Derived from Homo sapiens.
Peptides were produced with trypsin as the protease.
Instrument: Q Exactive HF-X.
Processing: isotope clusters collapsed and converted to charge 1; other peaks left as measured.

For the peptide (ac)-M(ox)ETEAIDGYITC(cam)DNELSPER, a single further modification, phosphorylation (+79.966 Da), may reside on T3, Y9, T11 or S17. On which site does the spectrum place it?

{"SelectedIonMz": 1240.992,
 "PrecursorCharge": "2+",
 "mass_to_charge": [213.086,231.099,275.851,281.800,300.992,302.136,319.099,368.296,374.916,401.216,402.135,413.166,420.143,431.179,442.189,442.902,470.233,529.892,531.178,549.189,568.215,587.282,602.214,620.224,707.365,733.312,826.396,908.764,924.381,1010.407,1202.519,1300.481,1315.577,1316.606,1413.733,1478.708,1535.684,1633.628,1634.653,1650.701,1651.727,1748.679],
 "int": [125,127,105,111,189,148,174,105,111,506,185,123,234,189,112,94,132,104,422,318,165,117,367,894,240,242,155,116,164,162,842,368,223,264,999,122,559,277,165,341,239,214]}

Site assignment: S17 ((ac)-M(ox)ETEAIDGYITC(cam)DNELS(ph)PER). The modification must be on S17, not on T11, to fit y4 at 568.215 and y7 at 924.381. Ion(s) y4 at 568.215, y7 at 924.381 and y10 at 1300.481: match for S17, no match for Y9. Take b4 at 549.189, b5 at 620.224 and y10 at 1300.481: this evidence fits S17 and not T3.

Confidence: 0.99
Peak annotations: int. ET-H2O (213.086); int. ET (231.099); int. TEA (302.136); b2 (319.099); y3 (401.216); b3-H2O (402.135); b3 (420.143); int. ETEA (431.179); y4-H3PO4 (470.233); b4-H2O (531.178); b4 (549.189); y4 (568.215); b5-H2O (602.214); b5 (620.224); b6 (733.312); y7-H3PO4 (826.396); y7 (924.381); y10-H3PO4 (1202.519); y10 (1300.481); y11-H3PO4 (1315.577); y13-H3PO4 (1535.684); y13 (1633.628); y14-H3PO4 (1650.701); y14 (1748.679)